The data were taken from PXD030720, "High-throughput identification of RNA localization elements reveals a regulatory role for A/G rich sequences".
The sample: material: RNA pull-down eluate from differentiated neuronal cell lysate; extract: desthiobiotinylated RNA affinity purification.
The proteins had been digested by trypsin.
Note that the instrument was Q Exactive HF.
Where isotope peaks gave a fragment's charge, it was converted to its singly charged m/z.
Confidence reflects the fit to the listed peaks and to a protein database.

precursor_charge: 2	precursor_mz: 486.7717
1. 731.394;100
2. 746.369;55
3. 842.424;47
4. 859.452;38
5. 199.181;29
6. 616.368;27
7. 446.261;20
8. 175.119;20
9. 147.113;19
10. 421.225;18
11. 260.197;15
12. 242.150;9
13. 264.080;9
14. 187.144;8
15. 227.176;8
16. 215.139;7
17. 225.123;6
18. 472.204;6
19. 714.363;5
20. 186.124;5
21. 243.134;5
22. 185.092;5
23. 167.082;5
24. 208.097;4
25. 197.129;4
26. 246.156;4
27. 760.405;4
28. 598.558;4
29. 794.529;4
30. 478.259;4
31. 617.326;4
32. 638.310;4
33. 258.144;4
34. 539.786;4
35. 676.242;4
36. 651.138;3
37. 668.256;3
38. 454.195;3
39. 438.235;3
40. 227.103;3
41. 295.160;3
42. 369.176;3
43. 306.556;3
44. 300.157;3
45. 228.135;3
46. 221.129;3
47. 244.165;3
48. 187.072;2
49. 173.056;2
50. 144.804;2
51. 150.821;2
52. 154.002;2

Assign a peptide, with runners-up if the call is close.
IQDGLGELK
ID confidence: high, 99%

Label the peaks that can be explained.
147.113 is y1, 173.056 is internal-DG, 187.072 is internal-GE, 215.139 is internal-EL-28, 225.123 is b2-17, 228.135 is internal-GLG, 242.150 is b2, 243.134 is internal-EL, 260.197 is y2, 300.157 is internal-LGE, 421.225 is y8-18^2+, 446.261 is y4, 478.259 is p-17^2+, 616.368 is y6, 714.363 is y7-17, 731.394 is y7, 842.424 is y8-17, 859.452 is y8

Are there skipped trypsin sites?
The peptide contains none.

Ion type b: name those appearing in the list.
b2.

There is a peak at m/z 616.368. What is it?
Ion: y6. m/z: 616.368. Corresponds to the last 6 residues (GLGELK), charge 1+.

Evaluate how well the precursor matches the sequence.
Theoretical m/z = 486.7717, thus error = +0.1 ppm.